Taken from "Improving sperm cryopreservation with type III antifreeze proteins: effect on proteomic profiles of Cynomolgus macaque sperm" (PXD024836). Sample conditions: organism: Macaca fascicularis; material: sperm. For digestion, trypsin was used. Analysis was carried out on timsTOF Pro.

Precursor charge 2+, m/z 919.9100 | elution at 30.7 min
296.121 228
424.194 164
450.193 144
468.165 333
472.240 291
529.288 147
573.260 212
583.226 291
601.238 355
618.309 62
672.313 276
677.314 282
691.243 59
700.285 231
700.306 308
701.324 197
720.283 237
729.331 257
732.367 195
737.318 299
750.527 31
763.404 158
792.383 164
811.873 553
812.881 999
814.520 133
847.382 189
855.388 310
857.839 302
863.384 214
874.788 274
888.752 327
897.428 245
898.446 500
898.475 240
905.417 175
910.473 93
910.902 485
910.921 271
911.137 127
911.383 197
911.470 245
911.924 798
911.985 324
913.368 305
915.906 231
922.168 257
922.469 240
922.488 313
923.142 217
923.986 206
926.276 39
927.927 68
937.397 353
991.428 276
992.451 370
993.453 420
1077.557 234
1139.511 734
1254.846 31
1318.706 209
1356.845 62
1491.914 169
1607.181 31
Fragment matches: 618.309 y5, 992.451 y9, 1139.511 y10 +F, 677.314 y12++ +DV, 811.873 y15++ +PAT, 855.388 y16++ +S, 601.238 b6, 700.306 b7 +V, 847.382 b8 +F, 991.428 b10 +GS, 472.240 y4-NH3, 729.331 y6-H2O, 296.121 b3-H2O, 583.226 b6-H2O, 672.313 a7, 910.921 p-H2O++, 911.383 p-NH3++, 993.453 y9 iso1
Possible sequences:
#1 ESPATDVFGSTEEGEKR - 98%
Chemical formula: C76H119N21O32; Mass error: -15.0 ppm; Matched intensity: 34%; Neutral mass: 1837.805 Da; Cleavage: one end was not made by the enzyme